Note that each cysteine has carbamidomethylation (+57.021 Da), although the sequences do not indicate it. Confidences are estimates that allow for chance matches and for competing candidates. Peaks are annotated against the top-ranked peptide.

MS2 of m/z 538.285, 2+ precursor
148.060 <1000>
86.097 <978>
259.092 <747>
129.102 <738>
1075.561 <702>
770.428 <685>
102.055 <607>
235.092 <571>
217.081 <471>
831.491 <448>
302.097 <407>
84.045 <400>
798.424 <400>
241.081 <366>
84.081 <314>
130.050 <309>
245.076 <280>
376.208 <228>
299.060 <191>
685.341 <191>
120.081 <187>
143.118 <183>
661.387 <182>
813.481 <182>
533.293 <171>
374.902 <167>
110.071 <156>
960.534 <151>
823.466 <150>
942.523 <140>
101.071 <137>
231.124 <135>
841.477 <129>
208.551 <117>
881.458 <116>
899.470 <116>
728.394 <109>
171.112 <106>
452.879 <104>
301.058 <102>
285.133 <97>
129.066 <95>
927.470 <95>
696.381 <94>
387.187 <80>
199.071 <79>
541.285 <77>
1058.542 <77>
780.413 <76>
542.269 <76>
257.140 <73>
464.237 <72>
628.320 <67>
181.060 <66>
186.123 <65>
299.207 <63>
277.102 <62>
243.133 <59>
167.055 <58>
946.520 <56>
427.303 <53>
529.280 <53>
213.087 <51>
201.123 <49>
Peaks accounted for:
148.06	y1
235.09	y2
533.29	y5
661.39	y6
831.49	y8
960.53	y9
245.08	b2
302.10	b3
728.39	b7
841.48	b8
130.05	y1-H2O
813.48	y8-H2O
942.52	y9-H2O
823.47	b8-H2O
217.08	a2
529.28	precursor-H2O++
1075.56	precursor
299.21	internal-GLK
427.30	internal-LKGK
84.05	immonium E-H2O
84.08	immonium K-NH3
86.10	immonium L/I
102.06	immonium E
Candidate sequences:
  DEGLKGKISE (0.99)
Formula: C45H78N12O18
Backbone bonds with an ion: 8 of 9
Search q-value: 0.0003
Order taken from the database: G6-K7

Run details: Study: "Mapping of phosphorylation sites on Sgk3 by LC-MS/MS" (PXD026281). The material is from Homo sapiens. The study maps phosphorylation sites on recombinant human Sgk3 kinase purified from two expression hosts, insect Sf9 cells and human HEK 293T cells, to check stimulation loop, turn motif and hydrophobic motif phosphorylation. Each purified protein was digested with GluC and analysed by LC-MS/MS. The sample: strain: HEK 293T cells (expression host); material: purified recombinant Sgk3 protein; extract: GluC digest. Proteins were cut into peptides with Glu-C. Spectra from Q Exactive. These are deconvoluted peaks, so an ion of higher charge, the precursor included, can appear at its 1+ m/z.